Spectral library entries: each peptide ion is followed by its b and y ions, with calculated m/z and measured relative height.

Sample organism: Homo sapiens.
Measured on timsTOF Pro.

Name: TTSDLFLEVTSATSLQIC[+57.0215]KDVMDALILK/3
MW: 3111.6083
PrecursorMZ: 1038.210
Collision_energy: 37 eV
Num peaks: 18
405.162 225 b(4)
518.246 999 b(5)
557.402 471 y(5)
653.349 135 y(11)++
665.314 573 b(6)
778.398 438 b(7)
907.441 213 b(8)
960.021 292 y(17)++
1003.537 517 y(18)++
1006.509 415 b(9)
1054.061 404 y(19)++
1103.595 270 y(20)++
1168.116 606 y(21)++
1194.589 101 b(11)
1224.658 920 y(22)++
1298.192 449 y(23)++
1354.734 101 y(24)++
1455.764 258 y(26)++

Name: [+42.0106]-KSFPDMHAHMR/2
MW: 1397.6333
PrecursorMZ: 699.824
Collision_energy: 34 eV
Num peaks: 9
405.213 696 b(3)
617.293 999 b(5)
651.314 646 y(5)
782.355 666 y(6)
956.429 353 b(8)
994.435 515 y(8)
1093.488 616 b(9)
1224.529 91 b(10)
1228.535 91 y(10)

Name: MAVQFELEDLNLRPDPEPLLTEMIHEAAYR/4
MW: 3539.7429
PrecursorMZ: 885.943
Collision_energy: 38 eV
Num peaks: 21
302.153 500 b(3)
430.212 437 b(4)
430.225 520 y(7)++
480.257 239 y(4)
577.280 104 b(5)
609.299 656 y(5)
706.323 583 b(6)
746.358 687 y(6)
772.401 94 y(13)++
819.407 853 b(7)
885.448 999 y(15)++
886.438 583 b(15)++
948.450 500 b(8)
990.483 562 y(8)
991.488 114 y(17)++
1069.539 260 y(18)++
1126.081 239 y(19)++
1333.657 312 y(11)
1361.679 323 y(23)++
1418.221 437 y(24)++
1556.276 343 y(26)++

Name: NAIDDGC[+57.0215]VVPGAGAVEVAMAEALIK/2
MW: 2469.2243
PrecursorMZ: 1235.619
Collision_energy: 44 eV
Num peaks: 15
414.198 467 b(4)
444.318 644 y(4)
529.225 644 b(5)
586.247 999 b(6)
775.438 709 y(7)
845.346 306 b(8)
944.414 790 b(9)
945.544 580 y(9)
1169.526 419 b(12)
1301.713 145 y(13)
1372.750 338 y(14)
1396.653 483 b(15)
1526.825 758 y(16)
1624.764 403 b(17)
1625.893 145 y(17)

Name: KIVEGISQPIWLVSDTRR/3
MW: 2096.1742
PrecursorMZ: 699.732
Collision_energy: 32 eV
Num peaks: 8
432.268 467 y(3)
516.783 98 y(8)++
527.319 282 b(5)
621.851 597 y(10)++
640.403 109 b(6)
785.939 771 y(13)++
928.505 999 y(16)++
985.047 152 y(17)++

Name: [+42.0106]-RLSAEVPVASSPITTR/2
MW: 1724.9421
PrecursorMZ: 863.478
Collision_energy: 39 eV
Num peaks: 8
399.235 687 b(3)
587.351 999 y(5)
599.315 649 b(5)
1127.642 400 y(11)
1139.605 412 b(11)
1256.684 549 y(12)
1327.722 125 y(13)
1450.790 549 b(14)

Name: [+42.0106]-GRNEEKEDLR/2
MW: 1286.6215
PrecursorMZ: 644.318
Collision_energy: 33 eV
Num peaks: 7
288.203 999 y(2)
403.230 123 y(3)
885.406 135 b(7)
918.453 200 y(7)
1000.433 391 b(8)
1113.517 97 b(9)
1188.597 182 y(9)

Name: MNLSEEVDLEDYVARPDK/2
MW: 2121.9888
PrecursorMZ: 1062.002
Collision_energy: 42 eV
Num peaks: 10
359.175 999 b(3)
359.193 847 y(3)
515.294 999 y(4)
575.249 608 b(5)
586.331 413 y(5)
685.399 847 y(6)
1275.541 956 b(11)
1320.643 934 y(11)
1419.711 413 y(12)
1537.673 782 b(13)

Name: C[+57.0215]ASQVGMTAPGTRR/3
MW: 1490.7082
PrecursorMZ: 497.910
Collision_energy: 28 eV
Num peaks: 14
293.675 531 y(5)++
319.107 112 b(3)
329.193 446 y(6)++
379.717 399 y(7)++
445.237 239 y(8)++
447.166 207 b(4)
473.748 983 y(9)++
523.282 999 y(10)++
586.342 409 y(5)
587.311 313 y(11)++
630.828 866 y(12)++
657.379 404 y(6)
666.346 372 y(13)++
758.427 239 y(7)

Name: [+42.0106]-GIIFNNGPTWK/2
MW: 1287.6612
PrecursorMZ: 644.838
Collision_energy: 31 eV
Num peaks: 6
531.293 726 y(4)
587.319 318 b(5)
588.314 379 y(5)
701.362 999 b(6)
702.357 681 y(6)
855.436 681 b(8)

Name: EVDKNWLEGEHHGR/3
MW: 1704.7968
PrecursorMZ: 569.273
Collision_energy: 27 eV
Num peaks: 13
346.665 596 y(6)++
369.199 403 y(3)
467.728 964 y(8)++
506.258 719 y(4)
586.283 456 b(5)
617.789 999 y(10)++
635.301 456 y(5)
692.322 614 y(6)
739.350 859 y(12)++
821.365 894 y(7)
934.449 806 y(8)
1071.510 456 b(9)
1234.571 719 y(10)

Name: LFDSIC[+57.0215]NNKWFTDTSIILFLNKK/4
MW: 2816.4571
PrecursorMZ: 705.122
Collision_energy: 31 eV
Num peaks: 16
261.160 506 b(2)
376.187 247 b(3)
389.251 284 y(3)
463.219 271 b(4)
494.831 654 y(8)++
502.335 654 y(4)
538.347 999 y(9)++
649.403 592 y(5)
696.909 654 y(12)++
762.487 530 y(6)
863.482 604 y(14)++
875.571 247 y(7)
971.954 617 b(16)++
988.655 801 y(8)
1041.573 173 y(17)++
1075.687 308 y(9)

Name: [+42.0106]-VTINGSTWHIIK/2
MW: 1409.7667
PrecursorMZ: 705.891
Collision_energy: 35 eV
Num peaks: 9
260.197 145 y(2)
614.314 907 b(6)
696.419 131 y(5)
715.362 421 b(7)
797.467 408 y(6)
941.520 592 y(8)
1151.584 999 b(10)
1168.647 657 y(10)
1264.668 289 b(11)